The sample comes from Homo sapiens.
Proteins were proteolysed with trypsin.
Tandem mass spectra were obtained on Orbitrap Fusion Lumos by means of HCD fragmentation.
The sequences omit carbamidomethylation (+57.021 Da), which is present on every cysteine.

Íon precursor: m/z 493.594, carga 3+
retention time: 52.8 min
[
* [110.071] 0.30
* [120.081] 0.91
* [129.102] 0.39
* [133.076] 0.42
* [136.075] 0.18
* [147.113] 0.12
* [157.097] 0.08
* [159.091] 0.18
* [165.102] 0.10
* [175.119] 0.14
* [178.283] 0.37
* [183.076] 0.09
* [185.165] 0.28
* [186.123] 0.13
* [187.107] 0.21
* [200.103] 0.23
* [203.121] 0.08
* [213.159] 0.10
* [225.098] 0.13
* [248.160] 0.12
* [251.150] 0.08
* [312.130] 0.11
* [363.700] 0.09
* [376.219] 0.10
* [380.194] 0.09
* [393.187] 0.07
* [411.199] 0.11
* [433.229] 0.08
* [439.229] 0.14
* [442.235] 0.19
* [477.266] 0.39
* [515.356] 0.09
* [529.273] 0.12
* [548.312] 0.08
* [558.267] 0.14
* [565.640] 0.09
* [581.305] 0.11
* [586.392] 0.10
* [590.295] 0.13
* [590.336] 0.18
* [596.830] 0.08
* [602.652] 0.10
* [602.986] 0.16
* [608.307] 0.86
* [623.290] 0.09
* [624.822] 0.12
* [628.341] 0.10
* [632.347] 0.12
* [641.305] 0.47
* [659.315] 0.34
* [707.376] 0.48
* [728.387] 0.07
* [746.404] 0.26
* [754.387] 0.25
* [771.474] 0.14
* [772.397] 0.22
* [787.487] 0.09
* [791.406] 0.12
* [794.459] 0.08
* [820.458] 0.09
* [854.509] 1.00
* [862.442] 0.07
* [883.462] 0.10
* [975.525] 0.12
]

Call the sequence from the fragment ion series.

The 3+ precursor ion, m/z 493.594, has neutral mass 1477.760 Da.

For the y series, read from the C-terminus and start from water plus a proton (19.018):
y1 147.113: +128.095 = K
y2 248.160: +101.047 = T
y3 376.219: +128.059 = Q
y4 477.266: +101.047 = T
y5 608.307: +131.041 = M
y6 707.376: +99.069 = V
y7 820.458: +113.082 = L/I
Gap between the last y ion and the whole peptide (MH+): 658.31 = residues left unassigned

The b ladder begins at 1.007 (a proton) and is read from the N-terminus:
b2 225.098: +224.091 = a gap that fits H + S (order open)
b3 312.130: +87.032 = S
b4 411.199: +99.069 = V
b5 558.267: +147.068 = F
b6 659.315: +101.048 = T
b7 772.397: +113.082 = L/I

Sequence with mass gaps: <224.091>SVFTLVMTQTK. I and L are not distinguished.

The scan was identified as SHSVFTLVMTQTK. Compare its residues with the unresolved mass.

224.091 = SH (calculated 224.091)
Total: 1477.760 Da calculated, 1477.760 Da from the precursor.

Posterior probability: 99%
What each peak is: imm. H at 110.071, imm. F at 120.081, y1-18 at 129.102, y1 at 147.113, internal LV-28 at 185.165, internal SV at 187.107, internal LV at 213.159, b2 at 225.098, y2 at 248.160, b3 at 312.130, y3 at 376.219, b4-18 at 393.187, b4 at 411.199, y4 at 477.266, b5 at 558.267, y5-18 at 590.295, y5 at 608.307, b6-18 at 641.305, b6 at 659.315, y6 at 707.376, b7-18 at 754.387, b7 at 772.397, y7 at 820.458